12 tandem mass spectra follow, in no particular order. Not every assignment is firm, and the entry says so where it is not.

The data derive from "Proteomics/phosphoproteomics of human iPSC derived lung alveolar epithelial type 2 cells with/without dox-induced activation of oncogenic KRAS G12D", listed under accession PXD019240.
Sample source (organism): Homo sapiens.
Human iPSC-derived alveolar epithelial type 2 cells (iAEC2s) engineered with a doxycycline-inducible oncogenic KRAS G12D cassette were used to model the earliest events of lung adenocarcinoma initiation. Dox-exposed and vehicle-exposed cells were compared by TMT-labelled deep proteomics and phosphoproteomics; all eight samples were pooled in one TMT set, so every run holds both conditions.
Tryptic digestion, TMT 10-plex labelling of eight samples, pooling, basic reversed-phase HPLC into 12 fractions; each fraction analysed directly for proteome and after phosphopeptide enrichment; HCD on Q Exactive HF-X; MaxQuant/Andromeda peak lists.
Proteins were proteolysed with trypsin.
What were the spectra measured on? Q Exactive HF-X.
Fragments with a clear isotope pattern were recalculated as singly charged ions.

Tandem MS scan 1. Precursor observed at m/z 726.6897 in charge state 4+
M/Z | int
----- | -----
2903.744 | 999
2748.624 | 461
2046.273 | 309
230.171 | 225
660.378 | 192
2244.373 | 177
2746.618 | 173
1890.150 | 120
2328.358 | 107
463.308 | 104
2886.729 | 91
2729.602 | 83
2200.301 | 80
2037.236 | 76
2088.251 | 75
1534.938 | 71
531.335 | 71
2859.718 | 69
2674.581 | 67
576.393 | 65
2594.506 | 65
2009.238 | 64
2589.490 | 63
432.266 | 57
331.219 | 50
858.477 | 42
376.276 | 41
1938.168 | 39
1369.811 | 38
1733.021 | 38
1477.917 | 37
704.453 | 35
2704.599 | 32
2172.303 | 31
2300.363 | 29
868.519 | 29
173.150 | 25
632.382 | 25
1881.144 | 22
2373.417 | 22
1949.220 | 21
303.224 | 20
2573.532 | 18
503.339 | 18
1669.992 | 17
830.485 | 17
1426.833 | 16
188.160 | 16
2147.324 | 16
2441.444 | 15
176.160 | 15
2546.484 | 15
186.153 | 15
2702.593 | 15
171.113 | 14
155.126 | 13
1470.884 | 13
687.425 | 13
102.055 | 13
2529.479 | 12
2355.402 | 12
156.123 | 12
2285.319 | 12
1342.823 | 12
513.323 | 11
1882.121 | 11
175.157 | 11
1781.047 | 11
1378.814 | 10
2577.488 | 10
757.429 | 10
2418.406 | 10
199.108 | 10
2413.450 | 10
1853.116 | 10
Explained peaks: y1 376.276; y2 463.308; y3 576.393; y4 704.453; y9 1477.917; y10 1534.938; y12 1949.220; y13 2046.273; y14 2147.324; y15 2244.373; y16 2373.417; y18 2573.532; b1 331.219; b2 432.266; b3 531.335; b4 660.378; b5 757.429; b6 858.477; b9 1369.811; b10 1426.833; b12 1881.144; b13 1938.168; b14 2037.236; b15 2200.301; b16 2328.358; b17 2441.444; y4-NH3 687.425; y16-H2O 2355.402; b3-H2O 513.323; a1 303.224; a3 503.339; a4 632.382; a6 830.485; a14 2009.238; a15 2172.303; a16 2300.363; a17 2413.450; prec 2903.744; imm E 102.055; cleaved tag 230.171
Ranking: {"[TMT6plex]-TTVEPTPGK[TMT6plex]GPK[TMT6plex]GVYQISK[TMT6plex]": "99%"}

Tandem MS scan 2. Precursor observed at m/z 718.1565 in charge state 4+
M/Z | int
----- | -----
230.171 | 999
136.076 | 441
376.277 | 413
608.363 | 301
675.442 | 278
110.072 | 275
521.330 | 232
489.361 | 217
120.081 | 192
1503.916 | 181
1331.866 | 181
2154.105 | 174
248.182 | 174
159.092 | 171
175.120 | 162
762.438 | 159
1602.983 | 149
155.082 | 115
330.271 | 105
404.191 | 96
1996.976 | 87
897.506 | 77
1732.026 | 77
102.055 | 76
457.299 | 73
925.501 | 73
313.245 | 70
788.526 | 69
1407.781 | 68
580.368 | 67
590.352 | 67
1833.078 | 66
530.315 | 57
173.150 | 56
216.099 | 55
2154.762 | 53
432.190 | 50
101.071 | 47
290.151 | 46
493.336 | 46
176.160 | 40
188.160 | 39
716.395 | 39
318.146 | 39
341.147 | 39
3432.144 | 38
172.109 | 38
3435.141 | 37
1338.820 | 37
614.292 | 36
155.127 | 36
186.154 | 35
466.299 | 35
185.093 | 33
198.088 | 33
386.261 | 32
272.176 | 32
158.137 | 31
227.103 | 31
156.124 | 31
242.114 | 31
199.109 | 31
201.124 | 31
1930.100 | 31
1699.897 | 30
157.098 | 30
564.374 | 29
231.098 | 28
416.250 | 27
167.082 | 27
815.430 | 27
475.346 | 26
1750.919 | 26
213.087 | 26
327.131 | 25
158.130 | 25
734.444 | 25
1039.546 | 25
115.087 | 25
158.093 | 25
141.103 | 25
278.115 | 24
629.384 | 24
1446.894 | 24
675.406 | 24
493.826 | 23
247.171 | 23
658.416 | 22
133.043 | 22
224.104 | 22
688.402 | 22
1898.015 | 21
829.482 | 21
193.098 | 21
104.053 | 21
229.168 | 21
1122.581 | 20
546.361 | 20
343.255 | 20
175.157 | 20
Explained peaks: -
Ranking: unidentified

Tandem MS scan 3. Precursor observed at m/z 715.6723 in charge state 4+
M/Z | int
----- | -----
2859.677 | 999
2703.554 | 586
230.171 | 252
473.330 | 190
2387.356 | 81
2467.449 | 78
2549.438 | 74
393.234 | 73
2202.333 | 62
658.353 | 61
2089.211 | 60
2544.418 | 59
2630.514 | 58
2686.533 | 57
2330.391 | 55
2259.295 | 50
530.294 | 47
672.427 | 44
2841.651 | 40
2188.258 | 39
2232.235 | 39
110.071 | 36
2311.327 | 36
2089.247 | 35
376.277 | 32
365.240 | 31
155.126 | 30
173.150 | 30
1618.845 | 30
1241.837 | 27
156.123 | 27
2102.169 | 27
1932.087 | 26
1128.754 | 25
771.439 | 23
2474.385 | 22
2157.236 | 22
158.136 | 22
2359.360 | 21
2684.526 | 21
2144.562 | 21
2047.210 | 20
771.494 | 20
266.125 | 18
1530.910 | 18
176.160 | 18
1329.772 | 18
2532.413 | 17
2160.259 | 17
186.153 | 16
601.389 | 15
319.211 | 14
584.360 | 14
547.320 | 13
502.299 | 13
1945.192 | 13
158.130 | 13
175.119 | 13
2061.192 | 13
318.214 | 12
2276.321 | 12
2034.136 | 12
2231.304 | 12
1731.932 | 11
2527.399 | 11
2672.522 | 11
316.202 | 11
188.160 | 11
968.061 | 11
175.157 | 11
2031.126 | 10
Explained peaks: y1 376.277; y2 473.330; y3 601.389; y4 672.427; y5 771.494; y6 1128.754; y7 1241.837; y9 1530.910; y11 1945.192; y13 2089.247; y14 2202.333; y15 2330.391; y16 2467.449; b1 393.234; b2 530.294; b3 658.353; b4 771.439; b8 1329.772; b10 1618.845; b11 1731.932; b13 2188.258; b14 2259.295; b15 2387.356; y3-NH3 584.360; a1 365.240; a2 502.299; a13 2160.259; a14 2231.304; a15 2359.360; prec 2859.677; imm H 110.071; cleaved tag 230.171
Ranking: {"[TMT6plex]-YHQIGSGK[TMT6plex]C[Carbamidomethyl]EIK[TMT6plex]VAQPK[TMT6plex]": "99%"}

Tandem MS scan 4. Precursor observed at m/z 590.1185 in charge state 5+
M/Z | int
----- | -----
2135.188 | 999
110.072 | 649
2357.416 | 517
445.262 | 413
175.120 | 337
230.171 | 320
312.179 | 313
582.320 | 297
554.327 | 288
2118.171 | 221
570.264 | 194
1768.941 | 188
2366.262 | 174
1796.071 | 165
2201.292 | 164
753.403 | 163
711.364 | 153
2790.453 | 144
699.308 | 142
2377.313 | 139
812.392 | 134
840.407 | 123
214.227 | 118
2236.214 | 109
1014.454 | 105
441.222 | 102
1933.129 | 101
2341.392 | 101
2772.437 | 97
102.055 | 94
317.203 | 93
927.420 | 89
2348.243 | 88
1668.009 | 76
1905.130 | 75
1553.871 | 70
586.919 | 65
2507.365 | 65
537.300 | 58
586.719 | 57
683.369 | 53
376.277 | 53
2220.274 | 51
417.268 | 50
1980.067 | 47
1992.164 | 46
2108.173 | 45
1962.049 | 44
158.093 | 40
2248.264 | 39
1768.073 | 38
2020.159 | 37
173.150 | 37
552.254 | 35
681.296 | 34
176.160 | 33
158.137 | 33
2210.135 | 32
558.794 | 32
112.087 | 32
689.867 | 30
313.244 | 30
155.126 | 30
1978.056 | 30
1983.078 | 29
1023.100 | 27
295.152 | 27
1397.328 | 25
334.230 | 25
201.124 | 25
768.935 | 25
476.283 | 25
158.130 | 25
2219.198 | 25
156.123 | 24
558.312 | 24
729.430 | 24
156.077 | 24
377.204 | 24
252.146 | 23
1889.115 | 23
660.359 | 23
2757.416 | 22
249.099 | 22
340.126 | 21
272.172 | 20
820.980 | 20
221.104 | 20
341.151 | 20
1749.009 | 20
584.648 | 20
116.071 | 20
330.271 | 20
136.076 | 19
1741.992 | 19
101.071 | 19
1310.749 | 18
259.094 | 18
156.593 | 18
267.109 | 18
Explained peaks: y1 175.120; y2 312.179; y2++ 156.593; y3 441.222; y4 570.264; y5 699.308; y6 812.392; y7 927.420; y8 1014.454; y14 2236.214; b1 317.203; b2 445.262; b3 582.320; b4 711.364; b5 840.407; b7 1310.749; b8 1668.009; b9 1796.071; b10 1933.129; b11 2020.159; b12 2135.188; b13 2248.264; b14 2377.313; b17 2772.437; y1-NH3 158.093; y2-NH3 295.152; y4-H2O 552.254; y5-H2O 681.296; y5-H2O++ 341.151; y14-NH3 2219.198; y15-NH3 2348.243; b12-NH3 2118.171; a2 417.268; a3 554.327; a4 683.369; a9 1768.073; a10 1905.130; a11 1992.164; a13 2220.274; prec-NH3^5 586.719; internal-HE-H2O 249.099; internal-EE 259.094; internal-HE 267.109; internal-HSD 340.126; imm Q 101.071; imm E 102.055; imm H 110.072; imm R-NH3 112.087; cleaved tag 230.171; prec-NH3^5 isotope 586.919
Ranking: {"[TMT6plex]-SQHEELK[TMT6plex]K[TMT6plex]QHSDLEEEHR": "99%"}

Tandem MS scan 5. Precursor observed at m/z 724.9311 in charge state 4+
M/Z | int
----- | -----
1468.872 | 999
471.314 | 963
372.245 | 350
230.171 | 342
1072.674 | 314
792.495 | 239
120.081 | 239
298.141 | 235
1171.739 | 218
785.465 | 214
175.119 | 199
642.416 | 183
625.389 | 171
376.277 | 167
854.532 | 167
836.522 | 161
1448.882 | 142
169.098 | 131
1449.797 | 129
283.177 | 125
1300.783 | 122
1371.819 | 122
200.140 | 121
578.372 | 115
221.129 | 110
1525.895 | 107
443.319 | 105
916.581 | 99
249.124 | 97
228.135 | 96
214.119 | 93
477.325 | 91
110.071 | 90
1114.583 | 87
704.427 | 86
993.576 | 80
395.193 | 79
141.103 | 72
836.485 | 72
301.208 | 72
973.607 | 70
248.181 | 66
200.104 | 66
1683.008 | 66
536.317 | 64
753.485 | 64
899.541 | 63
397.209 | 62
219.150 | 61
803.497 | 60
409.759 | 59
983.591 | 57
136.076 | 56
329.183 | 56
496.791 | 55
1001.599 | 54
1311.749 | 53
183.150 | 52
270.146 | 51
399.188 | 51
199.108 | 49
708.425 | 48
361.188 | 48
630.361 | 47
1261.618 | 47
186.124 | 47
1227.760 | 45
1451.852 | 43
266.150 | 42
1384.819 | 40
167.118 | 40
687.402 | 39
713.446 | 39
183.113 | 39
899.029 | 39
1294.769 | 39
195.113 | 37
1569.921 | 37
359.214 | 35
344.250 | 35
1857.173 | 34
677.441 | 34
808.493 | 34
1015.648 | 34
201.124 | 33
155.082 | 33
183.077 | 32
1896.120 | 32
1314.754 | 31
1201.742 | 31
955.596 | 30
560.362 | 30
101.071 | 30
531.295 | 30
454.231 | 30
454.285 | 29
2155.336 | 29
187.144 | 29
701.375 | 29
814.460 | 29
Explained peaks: -
Ranking: no confident match

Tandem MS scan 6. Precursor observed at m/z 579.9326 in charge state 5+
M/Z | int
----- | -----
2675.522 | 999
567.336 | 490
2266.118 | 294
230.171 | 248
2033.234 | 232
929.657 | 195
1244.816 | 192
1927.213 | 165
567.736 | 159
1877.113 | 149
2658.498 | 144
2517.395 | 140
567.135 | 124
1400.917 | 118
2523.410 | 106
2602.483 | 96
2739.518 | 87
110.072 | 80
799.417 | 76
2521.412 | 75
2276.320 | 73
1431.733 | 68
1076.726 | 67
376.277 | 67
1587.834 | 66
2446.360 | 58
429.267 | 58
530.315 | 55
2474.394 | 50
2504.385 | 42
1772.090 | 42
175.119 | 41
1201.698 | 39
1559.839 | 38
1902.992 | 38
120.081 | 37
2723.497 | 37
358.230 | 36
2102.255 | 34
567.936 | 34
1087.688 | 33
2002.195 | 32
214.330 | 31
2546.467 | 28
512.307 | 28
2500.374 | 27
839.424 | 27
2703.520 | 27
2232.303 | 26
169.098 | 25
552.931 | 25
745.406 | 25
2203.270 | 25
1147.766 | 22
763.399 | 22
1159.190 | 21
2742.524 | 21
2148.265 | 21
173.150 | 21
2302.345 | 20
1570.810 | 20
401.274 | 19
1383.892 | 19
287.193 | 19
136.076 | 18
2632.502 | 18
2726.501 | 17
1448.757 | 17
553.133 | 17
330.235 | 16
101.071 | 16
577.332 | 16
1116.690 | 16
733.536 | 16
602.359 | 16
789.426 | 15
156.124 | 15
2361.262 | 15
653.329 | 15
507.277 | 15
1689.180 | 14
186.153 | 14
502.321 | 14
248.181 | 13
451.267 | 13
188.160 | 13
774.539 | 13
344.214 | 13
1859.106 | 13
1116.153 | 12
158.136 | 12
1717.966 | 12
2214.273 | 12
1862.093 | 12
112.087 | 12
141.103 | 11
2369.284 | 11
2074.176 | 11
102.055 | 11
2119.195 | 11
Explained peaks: y1 376.277; y2 733.536; y4 929.657; y5 1076.726; y6 1147.766; y7 1244.816; y8 1400.917; y11 2033.234; y12 2148.265; b1 287.193; b2 358.230; b3 429.267; b4 530.315; y8-NH3 1383.892; y14-CH4SO 2302.345; y16-NH3 2521.412; b4-H2O 512.307; b7-CH4SO 799.417; b10-CH4SO 1431.733; b11-CH4SO 1587.834; b14-CH4SO 1902.992; a2 330.235; a3 401.274; a4 502.321; prec-CH4SO^5 567.135; internal-C[Carbamidomethyl]K[TMT6plex]DR 789.426; imm R-NH3 112.087; imm F 120.081; cleaved tag 230.171
Ranking: {"[TMT6plex]-GAATAM[Oxidation]DC[Carbamidomethyl]K[TMT6plex]DRPAFPVK[TMT6plex]K[TMT6plex]": "99%"}

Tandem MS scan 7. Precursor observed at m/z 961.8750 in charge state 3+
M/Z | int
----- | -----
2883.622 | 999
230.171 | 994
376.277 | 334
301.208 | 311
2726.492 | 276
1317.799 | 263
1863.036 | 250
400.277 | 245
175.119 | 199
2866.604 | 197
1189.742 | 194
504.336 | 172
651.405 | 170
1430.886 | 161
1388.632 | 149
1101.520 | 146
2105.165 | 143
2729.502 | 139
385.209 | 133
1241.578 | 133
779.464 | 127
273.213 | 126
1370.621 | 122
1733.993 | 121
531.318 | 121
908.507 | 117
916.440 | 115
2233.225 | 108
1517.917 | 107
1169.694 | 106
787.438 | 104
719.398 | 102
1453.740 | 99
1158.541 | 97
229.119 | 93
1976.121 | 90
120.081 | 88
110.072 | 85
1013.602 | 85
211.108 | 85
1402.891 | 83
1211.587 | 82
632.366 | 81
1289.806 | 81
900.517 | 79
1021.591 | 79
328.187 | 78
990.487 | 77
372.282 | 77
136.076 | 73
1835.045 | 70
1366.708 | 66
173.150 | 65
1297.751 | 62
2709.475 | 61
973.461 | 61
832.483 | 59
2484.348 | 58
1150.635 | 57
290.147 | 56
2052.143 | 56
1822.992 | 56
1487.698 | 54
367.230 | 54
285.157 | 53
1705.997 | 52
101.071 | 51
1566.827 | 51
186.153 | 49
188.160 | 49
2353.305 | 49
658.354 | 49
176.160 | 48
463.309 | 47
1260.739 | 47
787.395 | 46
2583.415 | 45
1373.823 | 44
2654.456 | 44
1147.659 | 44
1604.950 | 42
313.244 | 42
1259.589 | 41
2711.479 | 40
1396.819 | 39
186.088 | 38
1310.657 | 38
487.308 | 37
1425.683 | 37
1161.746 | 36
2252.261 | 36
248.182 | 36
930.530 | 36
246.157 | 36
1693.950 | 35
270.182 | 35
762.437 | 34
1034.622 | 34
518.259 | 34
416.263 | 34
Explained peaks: y1 376.277; y2 504.336; y3 651.405; y4 779.464; y5 908.507; y6 1021.591; y7 1150.635; y9 1366.708; y10 1453.740; y11 1566.827; y13 2052.143; y15 2252.261; y16 2353.305; y17 2484.348; y18 2583.415; b1 301.208; b2 400.277; b3 531.318; b4 632.366; b5 719.398; b6 832.483; b7 1189.742; b8 1317.799; b9 1430.886; b10 1517.917; b11 1604.950; b12 1733.993; b13 1863.036; b14 1976.121; b15 2105.165; b16 2233.225; y2-NH3 487.308; y4-NH3 762.437; a1 273.213; a2 372.282; a7 1161.746; a8 1289.806; a9 1402.891; a12 1705.997; a13 1835.045; prec 2883.622; internal-LEQF 518.259; imm Q 101.071; imm F 120.081; cleaved tag 230.171
Ranking: {"[TMT6plex]-AVMTSIK[TMT6plex]QLSSEELEQFQK[TMT6plex]": "99%"}

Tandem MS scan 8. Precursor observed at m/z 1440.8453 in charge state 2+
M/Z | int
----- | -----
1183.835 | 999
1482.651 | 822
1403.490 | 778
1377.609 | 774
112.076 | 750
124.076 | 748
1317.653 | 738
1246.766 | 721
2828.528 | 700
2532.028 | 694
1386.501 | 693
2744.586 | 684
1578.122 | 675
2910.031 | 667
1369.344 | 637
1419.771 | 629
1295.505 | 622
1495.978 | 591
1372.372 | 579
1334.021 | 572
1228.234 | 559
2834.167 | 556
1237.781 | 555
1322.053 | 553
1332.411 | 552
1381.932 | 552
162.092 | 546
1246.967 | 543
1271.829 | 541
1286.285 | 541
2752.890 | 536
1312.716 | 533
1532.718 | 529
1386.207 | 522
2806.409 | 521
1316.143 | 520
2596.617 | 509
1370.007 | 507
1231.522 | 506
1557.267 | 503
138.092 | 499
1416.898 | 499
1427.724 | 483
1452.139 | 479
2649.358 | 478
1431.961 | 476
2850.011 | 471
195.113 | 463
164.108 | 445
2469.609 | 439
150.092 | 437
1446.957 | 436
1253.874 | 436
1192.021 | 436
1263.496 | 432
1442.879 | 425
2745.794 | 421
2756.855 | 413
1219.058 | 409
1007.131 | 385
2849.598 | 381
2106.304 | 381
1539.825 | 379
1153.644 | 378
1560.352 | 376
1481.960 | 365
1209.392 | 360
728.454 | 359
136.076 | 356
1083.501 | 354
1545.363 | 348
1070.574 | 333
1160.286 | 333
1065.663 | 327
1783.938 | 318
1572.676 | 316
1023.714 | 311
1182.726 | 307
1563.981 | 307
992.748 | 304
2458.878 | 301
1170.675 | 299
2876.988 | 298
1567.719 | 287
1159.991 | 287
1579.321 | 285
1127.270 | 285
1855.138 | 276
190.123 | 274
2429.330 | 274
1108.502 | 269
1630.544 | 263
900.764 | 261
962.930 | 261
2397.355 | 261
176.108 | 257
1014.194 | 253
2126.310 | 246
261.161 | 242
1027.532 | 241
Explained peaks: -
Ranking: unassigned

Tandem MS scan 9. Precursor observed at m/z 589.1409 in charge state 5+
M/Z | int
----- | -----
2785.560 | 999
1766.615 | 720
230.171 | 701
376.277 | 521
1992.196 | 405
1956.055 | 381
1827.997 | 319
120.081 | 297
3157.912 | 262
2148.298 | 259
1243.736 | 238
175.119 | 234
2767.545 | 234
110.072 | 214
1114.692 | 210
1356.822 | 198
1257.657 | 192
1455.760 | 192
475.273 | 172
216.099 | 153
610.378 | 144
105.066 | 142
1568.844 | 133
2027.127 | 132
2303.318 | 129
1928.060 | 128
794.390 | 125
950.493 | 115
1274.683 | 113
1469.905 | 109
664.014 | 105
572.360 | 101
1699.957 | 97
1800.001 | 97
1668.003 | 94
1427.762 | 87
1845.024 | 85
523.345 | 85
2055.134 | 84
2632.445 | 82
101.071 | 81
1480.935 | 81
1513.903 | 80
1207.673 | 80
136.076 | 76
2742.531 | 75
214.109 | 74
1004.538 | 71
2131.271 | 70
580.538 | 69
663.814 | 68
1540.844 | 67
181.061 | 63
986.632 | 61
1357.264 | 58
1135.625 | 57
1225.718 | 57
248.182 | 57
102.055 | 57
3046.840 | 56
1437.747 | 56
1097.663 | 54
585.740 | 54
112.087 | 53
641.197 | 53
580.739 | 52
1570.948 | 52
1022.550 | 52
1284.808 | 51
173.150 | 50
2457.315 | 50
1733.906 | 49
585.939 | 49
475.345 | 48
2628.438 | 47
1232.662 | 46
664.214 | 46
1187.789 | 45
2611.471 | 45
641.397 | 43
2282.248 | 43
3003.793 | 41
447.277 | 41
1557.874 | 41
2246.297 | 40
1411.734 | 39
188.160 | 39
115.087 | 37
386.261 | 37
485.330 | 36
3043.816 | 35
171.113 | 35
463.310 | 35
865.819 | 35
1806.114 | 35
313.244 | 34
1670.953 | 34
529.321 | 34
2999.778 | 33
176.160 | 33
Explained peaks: y1 175.119; y6 986.632; y7 1114.692; y8 1243.736; y9 1356.822; y10 1469.905; y11 1570.948; y12 1668.003; y15 1992.196; y16 2148.298; y21 2611.471; b3 475.273; b6 794.390; b7 950.493; b10 1274.683; b15 1827.997; b16 1956.055; b17 2055.134; b19 2282.248; b21 2767.545; y7-NH3 1097.663; y8-H2O 1225.718; y16-NH3 2131.271; y17-NH3 2246.297; y18-NH3 2303.318; b10-NH3 1257.657; b12-NH3 1455.760; b13-NH3 1568.844; a3 447.277; a15 1800.001; a16 1928.060; a17 2027.127; prec-NH3^5 585.740; imm Q 101.071; imm E 102.055; imm R-NH3 112.087; imm F 120.081; cleaved tag 230.171; prec-NH3^5 isotope 585.939
Ranking: {"[TMT6plex]-TGSFGDRPARPTLLEQVLNQK[TMT6plex]R": "99%"}

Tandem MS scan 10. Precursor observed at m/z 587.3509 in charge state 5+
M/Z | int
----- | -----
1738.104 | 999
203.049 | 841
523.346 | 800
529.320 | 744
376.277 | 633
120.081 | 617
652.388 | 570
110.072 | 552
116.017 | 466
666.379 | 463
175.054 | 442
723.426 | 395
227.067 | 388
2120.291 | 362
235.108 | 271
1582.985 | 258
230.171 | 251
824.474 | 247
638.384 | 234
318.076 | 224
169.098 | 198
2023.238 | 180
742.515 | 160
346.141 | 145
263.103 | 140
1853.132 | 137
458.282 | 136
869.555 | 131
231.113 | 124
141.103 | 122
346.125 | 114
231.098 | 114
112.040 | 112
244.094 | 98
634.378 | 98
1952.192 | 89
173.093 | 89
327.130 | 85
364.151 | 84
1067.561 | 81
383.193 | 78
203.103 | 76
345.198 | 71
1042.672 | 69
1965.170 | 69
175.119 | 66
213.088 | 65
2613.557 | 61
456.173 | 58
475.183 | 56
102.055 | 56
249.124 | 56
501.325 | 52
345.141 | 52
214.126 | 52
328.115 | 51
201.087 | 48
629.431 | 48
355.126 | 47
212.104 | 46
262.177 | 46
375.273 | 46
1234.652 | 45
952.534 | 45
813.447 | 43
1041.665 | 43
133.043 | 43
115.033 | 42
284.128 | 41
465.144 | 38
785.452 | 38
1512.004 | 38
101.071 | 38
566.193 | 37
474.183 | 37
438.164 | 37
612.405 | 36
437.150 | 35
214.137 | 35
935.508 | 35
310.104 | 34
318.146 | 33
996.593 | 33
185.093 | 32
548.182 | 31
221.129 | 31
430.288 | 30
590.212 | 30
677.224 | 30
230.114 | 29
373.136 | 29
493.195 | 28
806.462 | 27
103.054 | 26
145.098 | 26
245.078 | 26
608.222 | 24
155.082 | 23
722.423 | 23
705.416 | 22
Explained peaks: y1 175.119; y3 629.431; y4 742.515; y7 1041.665; y9 1512.004; y11 1738.104; y11++ 869.555; y12 1853.132; y13 1952.192; y14 2023.238; y15 2120.291; b1 345.198; b2 458.282; b3 529.320; b4 666.379; b5 813.447; y3-NH3 612.405; a2 430.288; a3 501.325; a4 638.384; a5 785.452; internal-PAVD 383.193; imm E 102.055; imm H 110.072; imm F 120.081; cleaved tag 230.171
Ranking: {"[TMT6plex]-DLAHFPAVDPEK[TMT6plex]IAVEIPK[TMT6plex]R": "99%"}

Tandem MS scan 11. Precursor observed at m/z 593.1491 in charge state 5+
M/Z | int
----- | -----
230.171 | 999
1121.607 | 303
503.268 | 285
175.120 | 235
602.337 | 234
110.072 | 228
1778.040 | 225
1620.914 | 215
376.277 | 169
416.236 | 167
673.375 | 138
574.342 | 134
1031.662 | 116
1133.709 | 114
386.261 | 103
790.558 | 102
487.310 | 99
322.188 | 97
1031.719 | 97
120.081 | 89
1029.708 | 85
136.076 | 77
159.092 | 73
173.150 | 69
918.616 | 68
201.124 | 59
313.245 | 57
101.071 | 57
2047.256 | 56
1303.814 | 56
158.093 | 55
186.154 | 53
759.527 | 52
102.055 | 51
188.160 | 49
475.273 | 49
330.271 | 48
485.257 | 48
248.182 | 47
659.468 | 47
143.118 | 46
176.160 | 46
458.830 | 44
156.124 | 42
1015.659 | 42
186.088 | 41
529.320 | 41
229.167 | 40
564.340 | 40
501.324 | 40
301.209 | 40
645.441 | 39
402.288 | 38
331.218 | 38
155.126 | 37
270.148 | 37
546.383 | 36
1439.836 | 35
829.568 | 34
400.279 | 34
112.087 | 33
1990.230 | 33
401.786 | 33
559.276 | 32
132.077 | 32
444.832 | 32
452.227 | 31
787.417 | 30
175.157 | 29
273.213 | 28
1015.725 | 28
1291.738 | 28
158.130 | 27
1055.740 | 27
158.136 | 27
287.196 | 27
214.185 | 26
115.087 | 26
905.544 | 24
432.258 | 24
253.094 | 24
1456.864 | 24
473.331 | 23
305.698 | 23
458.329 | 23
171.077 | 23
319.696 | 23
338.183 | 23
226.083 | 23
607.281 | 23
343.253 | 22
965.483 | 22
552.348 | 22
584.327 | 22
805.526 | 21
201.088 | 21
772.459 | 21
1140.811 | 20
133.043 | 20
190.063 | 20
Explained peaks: y1 376.277; y3 790.558; y4 918.616; y6 1133.709; y8 1303.814; y12 1990.230; y13 2047.256; b1 301.209; b2 416.236; b3 503.268; b4 602.337; b5 673.375; b6 787.417; b3-H2O 485.257; b4-H2O 584.327; a1 273.213; a3 475.273; a4 574.342; imm Q 101.071; imm E 102.055; cleaved tag 230.171
Ranking: {"[TMT6plex]-ADSVANQGTK[TMT6plex]VEGITNQGK[TMT6plex]K[TMT6plex]": "99%"}

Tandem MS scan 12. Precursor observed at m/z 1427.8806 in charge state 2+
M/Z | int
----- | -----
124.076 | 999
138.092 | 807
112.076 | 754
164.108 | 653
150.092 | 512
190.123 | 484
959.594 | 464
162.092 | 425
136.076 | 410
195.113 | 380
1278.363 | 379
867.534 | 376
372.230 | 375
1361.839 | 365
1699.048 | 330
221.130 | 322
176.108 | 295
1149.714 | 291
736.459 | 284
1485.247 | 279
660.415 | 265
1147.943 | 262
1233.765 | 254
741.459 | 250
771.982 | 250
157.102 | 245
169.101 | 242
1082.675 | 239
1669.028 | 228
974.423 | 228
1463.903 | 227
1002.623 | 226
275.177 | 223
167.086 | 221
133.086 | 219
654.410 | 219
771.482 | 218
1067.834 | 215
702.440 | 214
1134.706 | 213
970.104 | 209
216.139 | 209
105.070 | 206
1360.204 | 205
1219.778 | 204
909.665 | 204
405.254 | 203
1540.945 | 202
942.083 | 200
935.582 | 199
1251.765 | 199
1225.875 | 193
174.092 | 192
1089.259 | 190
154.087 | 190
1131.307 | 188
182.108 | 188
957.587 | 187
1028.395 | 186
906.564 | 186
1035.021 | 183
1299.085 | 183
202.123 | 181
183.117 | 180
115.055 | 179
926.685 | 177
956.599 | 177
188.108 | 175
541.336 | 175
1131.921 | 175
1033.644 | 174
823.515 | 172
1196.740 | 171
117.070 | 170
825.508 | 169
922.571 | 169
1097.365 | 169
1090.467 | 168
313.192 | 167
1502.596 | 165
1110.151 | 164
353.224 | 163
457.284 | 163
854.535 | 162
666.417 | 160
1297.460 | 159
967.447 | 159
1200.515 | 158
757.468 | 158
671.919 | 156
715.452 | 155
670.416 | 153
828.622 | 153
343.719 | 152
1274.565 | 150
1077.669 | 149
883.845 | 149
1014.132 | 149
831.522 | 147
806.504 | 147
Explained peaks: -
Ranking: no reliable match